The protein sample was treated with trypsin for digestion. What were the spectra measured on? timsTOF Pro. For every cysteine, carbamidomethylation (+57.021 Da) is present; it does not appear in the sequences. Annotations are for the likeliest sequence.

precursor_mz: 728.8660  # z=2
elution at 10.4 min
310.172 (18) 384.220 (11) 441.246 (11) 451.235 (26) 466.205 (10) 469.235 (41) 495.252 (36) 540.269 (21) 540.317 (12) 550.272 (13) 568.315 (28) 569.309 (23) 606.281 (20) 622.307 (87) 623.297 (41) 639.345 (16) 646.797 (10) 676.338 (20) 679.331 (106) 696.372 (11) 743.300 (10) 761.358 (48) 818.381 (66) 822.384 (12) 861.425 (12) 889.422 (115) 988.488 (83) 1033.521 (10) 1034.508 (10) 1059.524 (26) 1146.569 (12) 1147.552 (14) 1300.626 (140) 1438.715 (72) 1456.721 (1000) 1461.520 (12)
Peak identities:
1456.721	p
1300.626	y(14)
889.422	y(9)
679.331	y(15)++
622.307	y(13)++
988.488	y(10)
818.381	y(8)
761.358	y(7)
469.235	b(6)
495.252	y(5)
568.315	b(7)
1059.524	y(11)
451.235	b(6)-H2O
606.281	y(6)-H2O
310.172	y(2)
639.345	b(8)
1147.552	b(14)
540.317	a(7)
1146.569	y(12)
441.246	a(6)
696.372	b(9)
646.797	b(15)-H2O++
1033.521	b(12)
Candidates, best first:
1. VGGPSAVAGHEAGGYK: almost certain
Mods: none | Formula: C63H97N19O21 | Theoretical neutral mass: 1455.7106 Da | Error: +4.7 ppm | Bonds covered: 12 of 15 | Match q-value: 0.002 | Observed mass: 1455.717 Da | Residues the ladder does not order: H10-E11, Y15-K16